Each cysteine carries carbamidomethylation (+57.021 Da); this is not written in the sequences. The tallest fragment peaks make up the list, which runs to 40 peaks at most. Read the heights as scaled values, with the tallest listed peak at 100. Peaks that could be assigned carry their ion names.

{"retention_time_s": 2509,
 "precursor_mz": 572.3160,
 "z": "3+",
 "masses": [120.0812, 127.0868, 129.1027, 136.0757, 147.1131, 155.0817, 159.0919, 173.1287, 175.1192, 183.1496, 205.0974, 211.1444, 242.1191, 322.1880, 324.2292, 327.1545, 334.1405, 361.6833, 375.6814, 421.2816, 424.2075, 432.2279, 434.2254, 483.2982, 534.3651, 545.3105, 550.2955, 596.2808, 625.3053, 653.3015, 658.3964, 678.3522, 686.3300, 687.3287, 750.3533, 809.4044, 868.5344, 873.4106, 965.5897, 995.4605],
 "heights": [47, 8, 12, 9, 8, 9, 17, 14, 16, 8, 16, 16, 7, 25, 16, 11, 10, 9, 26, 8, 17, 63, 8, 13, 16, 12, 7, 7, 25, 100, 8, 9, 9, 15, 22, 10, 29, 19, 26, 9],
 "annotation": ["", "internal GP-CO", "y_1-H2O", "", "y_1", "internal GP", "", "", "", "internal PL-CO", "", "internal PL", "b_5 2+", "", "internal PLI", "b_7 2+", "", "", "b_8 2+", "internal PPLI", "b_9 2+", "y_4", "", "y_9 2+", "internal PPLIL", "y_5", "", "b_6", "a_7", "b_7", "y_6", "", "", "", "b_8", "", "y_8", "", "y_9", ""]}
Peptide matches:
1) GDRGPP(ox)GPPPLILPGMK | 95%
Formula: C77H127N21O21S; Calculated mass: 1713.9236 Da; Precursor mass error: +1.5 ppm; Matched intensity: 65%; Bond coverage: 9 of 16; Source protein: Collagen alpha-2(IV) chain (Col4a2, P08122); Position in protein: 966-982; Protein's organism: Mus musculus; Measured neutral mass: 1713.926 Da; Order taken from the database: G1-P5, P10-L11, P14-M16

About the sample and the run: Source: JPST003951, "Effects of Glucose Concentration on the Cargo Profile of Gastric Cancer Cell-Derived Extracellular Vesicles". Sample organism: Mus musculus. Digestion enzyme: trypsin. What were the spectra measured on? Q Exactive.